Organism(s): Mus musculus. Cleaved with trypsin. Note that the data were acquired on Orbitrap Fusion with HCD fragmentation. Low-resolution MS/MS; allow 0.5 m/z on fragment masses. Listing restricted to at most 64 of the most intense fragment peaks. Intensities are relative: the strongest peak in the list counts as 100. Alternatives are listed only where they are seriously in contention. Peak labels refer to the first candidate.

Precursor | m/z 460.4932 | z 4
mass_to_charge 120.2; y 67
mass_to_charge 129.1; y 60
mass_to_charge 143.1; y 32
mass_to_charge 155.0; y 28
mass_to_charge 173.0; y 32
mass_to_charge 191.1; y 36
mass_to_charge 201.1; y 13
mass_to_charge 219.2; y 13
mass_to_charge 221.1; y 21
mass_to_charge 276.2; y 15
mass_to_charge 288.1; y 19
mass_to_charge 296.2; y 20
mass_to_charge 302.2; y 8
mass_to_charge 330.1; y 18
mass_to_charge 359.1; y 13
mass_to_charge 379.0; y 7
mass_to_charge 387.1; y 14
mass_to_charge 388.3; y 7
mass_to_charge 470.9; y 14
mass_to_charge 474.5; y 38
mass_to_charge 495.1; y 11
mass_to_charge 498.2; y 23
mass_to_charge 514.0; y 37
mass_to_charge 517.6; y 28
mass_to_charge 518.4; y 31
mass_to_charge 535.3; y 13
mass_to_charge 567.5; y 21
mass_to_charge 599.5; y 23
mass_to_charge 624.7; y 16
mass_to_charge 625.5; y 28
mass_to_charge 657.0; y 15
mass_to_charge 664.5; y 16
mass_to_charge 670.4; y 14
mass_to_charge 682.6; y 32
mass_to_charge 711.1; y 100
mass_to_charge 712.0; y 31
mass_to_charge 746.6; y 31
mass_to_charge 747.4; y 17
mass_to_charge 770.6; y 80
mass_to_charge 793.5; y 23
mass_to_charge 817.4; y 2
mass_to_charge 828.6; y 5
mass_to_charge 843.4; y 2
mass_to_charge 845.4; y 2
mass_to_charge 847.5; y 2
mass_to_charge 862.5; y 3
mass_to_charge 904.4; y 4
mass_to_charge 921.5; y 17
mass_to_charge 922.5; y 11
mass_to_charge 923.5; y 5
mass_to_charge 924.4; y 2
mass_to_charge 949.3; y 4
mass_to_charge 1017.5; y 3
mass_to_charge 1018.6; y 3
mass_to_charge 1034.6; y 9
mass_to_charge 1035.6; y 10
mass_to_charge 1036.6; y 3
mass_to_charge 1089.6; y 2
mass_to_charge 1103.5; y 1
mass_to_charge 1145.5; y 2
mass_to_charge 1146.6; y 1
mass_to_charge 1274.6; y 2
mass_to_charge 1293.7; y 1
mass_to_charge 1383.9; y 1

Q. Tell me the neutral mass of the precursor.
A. From (m/z − 1.00728) × 4 we get 1837.944 Da.

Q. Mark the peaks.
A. 711.1 is y12++, 120.2 is imm. F, 129.1 is y1-H2O, 474.5 is y12+++, 173.0 is a2, 682.6 is y11++, 746.6 is y13++, 517.6 is y4 or y8++, 498.2 is y13+++, 793.5 is y6, 567.5 is y9++, 296.2 is b6++, 330.1 is b3-H2O, 921.5 is y7, 664.5 is y5, 624.7 is y10++, 276.2 is y2, 387.1 is y3-NH3, 201.1 is b2, 922.5 is y7 isotope, 1034.6 is y8, 904.4 is y7-NH3, 1017.5 is y8-NH3

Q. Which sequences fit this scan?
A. EAFAGDDVIKEFLKEK (confidence 0.99)

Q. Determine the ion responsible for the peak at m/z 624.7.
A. Identity of m/z 624.7: y10++ - the last 10 residues (DVIKEFLKEK), charge 2+.

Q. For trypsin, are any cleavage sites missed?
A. Yes, 2; the enzyme did not cut after K10 and K14.